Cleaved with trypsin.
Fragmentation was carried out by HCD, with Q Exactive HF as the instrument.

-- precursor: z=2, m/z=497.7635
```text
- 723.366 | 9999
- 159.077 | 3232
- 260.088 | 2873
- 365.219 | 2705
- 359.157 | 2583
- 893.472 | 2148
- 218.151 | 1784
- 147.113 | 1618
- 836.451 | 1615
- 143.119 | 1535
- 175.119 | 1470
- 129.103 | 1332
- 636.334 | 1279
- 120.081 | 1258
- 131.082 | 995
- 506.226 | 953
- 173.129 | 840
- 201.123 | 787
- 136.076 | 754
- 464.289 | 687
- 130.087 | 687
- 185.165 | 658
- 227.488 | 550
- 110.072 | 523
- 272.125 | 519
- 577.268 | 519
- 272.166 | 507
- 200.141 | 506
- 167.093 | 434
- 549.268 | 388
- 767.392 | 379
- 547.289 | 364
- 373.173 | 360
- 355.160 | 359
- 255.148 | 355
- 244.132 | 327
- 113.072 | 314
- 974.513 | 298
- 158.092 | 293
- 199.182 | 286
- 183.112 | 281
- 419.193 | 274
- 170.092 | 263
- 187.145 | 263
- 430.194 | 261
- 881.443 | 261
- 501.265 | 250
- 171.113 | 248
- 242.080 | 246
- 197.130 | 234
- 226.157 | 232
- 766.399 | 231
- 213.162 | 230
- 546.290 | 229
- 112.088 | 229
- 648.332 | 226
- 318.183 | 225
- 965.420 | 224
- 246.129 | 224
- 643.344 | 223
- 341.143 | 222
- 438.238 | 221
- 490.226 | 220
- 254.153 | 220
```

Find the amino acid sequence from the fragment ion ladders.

The 2+ precursor at m/z 497.7635 corresponds to a neutral mass of 993.512 Da.

Starting from water plus a proton (19.018), the y series reads from the C-terminus:
y1 147.113: +128.095 = K
y2 218.151: +71.038 = A
y3 365.219: +147.068 = F
y4 464.289: +99.070 = V
y5 636.334: +172.045 = D(+57.02)
y6 723.366: +87.032 = S
y7 836.451: +113.085 = L/I
y8 893.472: +57.021 = G
Spacing between the final y ion and MH+: 101.05 = T

b-ion series, N-terminus onward, starting at 1.007 (a proton):
b2 159.077: +158.070 = tentatively A + S, or G + T, order unknown
b3 272.166: +113.089 = L/I

The peptide in the match is TGISD[Carbamidomethyl]VFAK, at 993.513 Da by calculation. The masses do not tell L from I, so that choice is not read from the ladders.

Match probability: 90%
Ion assignments: 120.081 is imm(F) | 129.103 is y(1)-H2O | 130.087 is y(1)-NH3 | 131.082 is a(2) | 143.119 is internal-GI-CO | 147.113 is y(1) | 159.077 is b(2) | 171.113 is internal-GI | 200.141 is y(2)-H2O | 201.123 is y(2)-NH3 | 218.151 is y(2) | 242.080 is internal-SD[Carbamidomethyl]-H2O | 244.132 is internal-D[Carbamidomethyl]V-CO | 254.153 is b(3)-H2O | 260.088 is internal-SD[Carbamidomethyl] | 272.125 is internal-D[Carbamidomethyl]V | 272.166 is b(3) | 318.183 is internal-VFA | 355.160 is internal-ISD[Carbamidomethyl]-H2O | 359.157 is internal-SD[Carbamidomethyl]V | 365.219 is y(3) | 373.173 is internal-ISD[Carbamidomethyl] | 419.193 is internal-D[Carbamidomethyl]VF | 430.194 is internal-GISD[Carbamidomethyl] | 438.238 is y(8)-H2O^2+ | 464.289 is y(4) | 506.226 is internal-SD[Carbamidomethyl]VF | 636.334 is y(5) | 723.366 is y(6) | 836.451 is y(7) | 893.472 is y(8)